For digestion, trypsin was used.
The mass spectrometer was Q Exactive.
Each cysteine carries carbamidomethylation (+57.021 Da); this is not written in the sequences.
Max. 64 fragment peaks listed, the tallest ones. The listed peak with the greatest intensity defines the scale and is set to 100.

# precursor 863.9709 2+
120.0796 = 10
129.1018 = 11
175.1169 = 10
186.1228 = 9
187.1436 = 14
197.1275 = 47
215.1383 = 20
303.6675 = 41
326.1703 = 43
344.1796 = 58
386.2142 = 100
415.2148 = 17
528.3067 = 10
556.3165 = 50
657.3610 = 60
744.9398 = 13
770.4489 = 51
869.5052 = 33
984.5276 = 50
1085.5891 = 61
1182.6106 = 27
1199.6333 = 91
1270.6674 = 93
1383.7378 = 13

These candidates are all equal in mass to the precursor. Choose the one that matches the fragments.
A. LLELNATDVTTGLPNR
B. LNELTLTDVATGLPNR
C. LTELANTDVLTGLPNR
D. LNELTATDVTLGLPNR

Pick C, LTELANTDVLTGLPNR.

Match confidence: 99%
Peak annotations:
175.1169	y(1)
386.2142	y(3)
556.3165	y(5)
657.3610	y(6)
770.4489	y(7)
869.5052	y(8)
984.5276	y(9)
1085.5891	y(10)
1199.6333	y(11)
1270.6674	y(12)
1383.7378	y(13)
215.1383	b(2)
344.1796	b(3)
528.3067	b(5)
1182.6106	y(11)-NH3
197.1275	b(2)-H2O
326.1703	b(3)-H2O
187.1436	a(2)
415.2148	int(TELA)